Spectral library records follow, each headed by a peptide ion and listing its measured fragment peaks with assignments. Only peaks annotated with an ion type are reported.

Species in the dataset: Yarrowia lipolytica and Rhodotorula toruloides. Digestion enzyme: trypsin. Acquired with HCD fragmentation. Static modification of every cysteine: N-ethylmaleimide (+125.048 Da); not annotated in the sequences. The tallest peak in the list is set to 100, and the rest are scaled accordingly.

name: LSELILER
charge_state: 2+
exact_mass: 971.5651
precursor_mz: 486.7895
peak_mz: [859.49,841.47,772.46,754.44,643.41,530.33,477.79,443.25,425.24,417.24,330.17,312.15,304.16,265.67,243.13,217.08,215.14,201.12,199.07,189.09,183.11,175.12,173.13]
y: [100,8,92,5,57,55,4,10,4,42,24,25,11,3,6,7,10,25,4,3,14,16,25]
ann: ["y7","y7-H2O","y6","y6-H2O","y5","y4","precursor-H2O++","b4","b4-H2O","y3","b3","b3-H2O","y2","y4++","internal EL","internal SE","internal EL-CO","b2","internal SE-H2O","internal SE-CO","b2-H2O","y1","a2"]
Certainty: 0.99

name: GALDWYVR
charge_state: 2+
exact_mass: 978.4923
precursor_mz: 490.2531
peak_mz: [851.44,833.43,738.36,721.33,720.35,623.33,543.25,515.26,481.25,437.25,426.22,420.22,417.22,357.18,350.15,312.17,303.65,302.11,300.15,274.19,274.12,242.15,229.12,201.12,185.13,175.12,159.09,157.13,129.06]
y: [31,2,100,1,3,69,2,1,9,25,6,1,1,5,1,3,3,2,1,8,1,9,15,7,1,10,5,3,8]
ann: ["y6","y6-H2O","y5","y5-NH3","y5-H2O","y4","b5","a5","precursor-H2O++","y3","y6++","y3-NH3","y6-H2O++","b4","internal WY","y4++","y4-NH3++","internal DW","internal ALD","y2","internal DW-CO","b3","internal LD","internal LD-CO","internal AL","y1","immonium W","internal AL-CO","b2"]
Certainty: 0.99

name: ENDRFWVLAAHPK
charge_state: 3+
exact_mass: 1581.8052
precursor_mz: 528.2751
peak_mz: [1202.59,1060.52,947.43,929.42,919.44,848.37,830.36,820.37,735.45,727.39,670.36,662.29,644.28,636.38,530.76,523.30,522.27,497.21,474.22,452.26,424.69,416.18,415.68,393.22,381.22,368.23,318.69,280.14,262.15,244.16,216.10,185.13,159.09,157.13,120.08,110.07]
y: [4,3,42,19,7,49,27,5,23,7,10,10,22,100,3,67,3,8,8,19,9,3,12,16,7,3,17,12,3,19,6,3,22,3,5,7]
ann: ["b10","b8","b7","b7-H2O","a7","b6","b6-H2O","a6","y7","y12++","y11++","b5","b5-H2O","y6","b8++","y5","precursor-H2O+++","b4-H2O","b7++","y4","b6++","b6-NH3++","b6-H2O++","internal LAAH","y3","y7++","y6++","internal AAH","y5++","y2","a2","internal LA","immonium W","internal LA-CO","immonium F","immonium H"]
Certainty: 0.99

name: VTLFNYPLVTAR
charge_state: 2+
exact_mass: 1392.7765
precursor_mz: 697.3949
peak_mz: [1193.66,1080.58,933.51,819.47,720.37,656.41,597.34,558.29,538.26,446.27,425.18,375.20,347.20,314.21,296.20,262.12,215.14,201.12,187.14,183.11,173.13,136.07,120.08]
y: [22,71,69,44,3,100,4,7,4,5,4,7,12,6,31,4,4,15,3,12,7,5,10]
ann: ["y10","y9","y8","y7","b6-H2O","y6","y10++","b5-NH3","internal LFNY","y4","internal FNY","internal LFN","y3","b3","b3-H2O","internal FN","internal TL","b2","internal TL-CO","b2-H2O","a2","immonium Y","immonium F"]
Certainty: 0.99